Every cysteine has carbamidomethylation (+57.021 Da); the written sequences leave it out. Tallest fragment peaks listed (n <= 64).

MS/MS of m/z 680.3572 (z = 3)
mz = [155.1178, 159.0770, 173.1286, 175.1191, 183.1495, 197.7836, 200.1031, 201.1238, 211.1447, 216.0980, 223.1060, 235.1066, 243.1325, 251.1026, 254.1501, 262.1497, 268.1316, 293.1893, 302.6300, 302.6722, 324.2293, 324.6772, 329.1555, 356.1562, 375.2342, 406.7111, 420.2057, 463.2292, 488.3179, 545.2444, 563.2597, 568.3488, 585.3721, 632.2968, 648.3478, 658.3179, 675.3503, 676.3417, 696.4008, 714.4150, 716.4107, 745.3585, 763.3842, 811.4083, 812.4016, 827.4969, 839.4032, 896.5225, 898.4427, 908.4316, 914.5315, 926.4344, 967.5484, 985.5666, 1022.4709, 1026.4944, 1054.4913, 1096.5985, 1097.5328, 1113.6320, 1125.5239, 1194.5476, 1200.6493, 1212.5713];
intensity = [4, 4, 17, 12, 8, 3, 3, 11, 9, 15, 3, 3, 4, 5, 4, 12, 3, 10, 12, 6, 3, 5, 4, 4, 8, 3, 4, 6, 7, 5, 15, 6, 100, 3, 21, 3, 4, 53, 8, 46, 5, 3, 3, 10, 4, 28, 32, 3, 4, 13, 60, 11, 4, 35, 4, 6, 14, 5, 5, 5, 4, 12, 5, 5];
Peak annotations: y1 +R (175.1191); y2 +S (262.1497); y3 +L (375.2342); y4 +L (488.3179); y5 +P (585.3721); y5++ (293.1893); y6 +E (714.4150); y7 +I (827.4969); y8 +S (914.5315); y9 +A (985.5666); y10 +Q (1113.6320); y11 +S (1200.6493); b3 +GRD (329.1555); b5 +FS (563.2597); b6 +I (676.3417); b7 +Y (839.4032); b7++ (420.2057); b8 +S (926.4344); b9 +Q (1054.4913); b10 +A (1125.5239); b11 +S (1212.5713); y5-NH3 (568.3488); y6-H2O (696.4008); y8-H2O (896.5225); y9-H2O (967.5484); y10-NH3 (1096.5985); b5-H2O (545.2444); b8-H2O (908.4316); b11-H2O (1194.5476); a6 (648.3478); a7 (811.4083); a8 (898.4427); a9 (1026.4944); a10 (1097.5328); int(AS) (159.0770); int(SI-CO) (173.1286); int(PL-CO) (183.1495); int(QA) (200.1031); int(SI) (201.1238); int(PL) (211.1447); int(SQ) (216.0980); int(YS-CO) (223.1060); int(FS) (235.1066); int(IE) (243.1325); int(YS) (251.1026); int(PLL) (324.2293)
Top hit: GRDFSIYSQASIEPLLSR (99%)
Mods: none
Molecular formula: C90H143N25O29
Calculated monoisotopic mass: 2038.0484 Da
Matched intensity: 89%
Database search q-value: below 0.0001
Species: Echinococcus multilocularis
Measured neutral mass: 2038.050 Da

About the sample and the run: Sample organism: Echinococcus multilocularis. Experimental condition: material: metacestode vesicle tissue; method: nanoLC C18, Q Exactive, data-dependent label-free. The proteins were cleaved with trypsin. Fragmentation method: HCD.